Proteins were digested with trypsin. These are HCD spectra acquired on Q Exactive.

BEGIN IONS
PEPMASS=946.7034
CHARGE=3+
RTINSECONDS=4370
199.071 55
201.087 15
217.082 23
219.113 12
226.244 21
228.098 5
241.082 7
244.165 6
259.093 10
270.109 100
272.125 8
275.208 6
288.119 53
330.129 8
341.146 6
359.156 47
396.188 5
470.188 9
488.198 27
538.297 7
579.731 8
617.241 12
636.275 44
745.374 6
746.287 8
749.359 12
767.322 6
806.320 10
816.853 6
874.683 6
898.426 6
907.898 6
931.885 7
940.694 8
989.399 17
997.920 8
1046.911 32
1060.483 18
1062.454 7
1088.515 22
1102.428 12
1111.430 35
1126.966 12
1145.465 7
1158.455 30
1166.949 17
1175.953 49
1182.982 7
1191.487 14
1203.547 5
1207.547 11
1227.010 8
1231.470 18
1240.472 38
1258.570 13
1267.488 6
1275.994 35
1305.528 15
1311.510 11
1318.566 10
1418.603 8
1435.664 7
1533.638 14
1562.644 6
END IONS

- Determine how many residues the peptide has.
  A total of 24 residues.

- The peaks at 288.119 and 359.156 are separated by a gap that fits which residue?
  The spacing of 71.037 matches alanine (A), whose residue mass is 71.037.

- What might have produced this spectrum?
  DTAAEEEDDDDVDLFGEET[Phospho]EEEKK (prob. 0.99)

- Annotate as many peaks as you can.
  - 270.109: b3-H2O
- 199.071: b2-H2O
- 288.119: b3
- 1175.953: y19^2
- 359.156: b4
- 1240.472: y20^2
- 1275.994: y21^2
- 1111.430: y18^2
- 1046.911: y17^2
- 1158.455: y9
- 488.198: b5
- 217.082: b2
- 1231.470: y20-H2O^2
- 1060.483: y9-H3PO4
- 989.399: y16^2
- 1166.949: y19-H2O^2
- 1305.528: y10
- 201.087: internal AE
- 1191.487: y20-H3PO4^2
- 1533.638: y12
- 1102.428: y18-H2O^2
- 1126.966: y19-H3PO4^2
- 617.241: b6
- 1311.510: y22^2
- 1207.547: y10-H3PO4
- 259.093: internal EE
- 470.188: b5-H2O
- 1227.010: y21-H3PO4^2
- 1418.603: y11
- 272.125: internal AAE
- 997.920: y17-H3PO4^2
- 746.287: b7
- 940.694: parent-H2O^3
- 579.731: y9^2
- 330.129: internal AEE
- 931.885: y15^2
- 1435.664: y12-H3PO4
- 241.082: internal EE-H2O
- 275.208: y2
- 816.853: y13^2
- 1267.488: y21-NH3^2
- 341.146: b4-H2O
- 767.322: y12^2
- 745.374: y6-H3PO4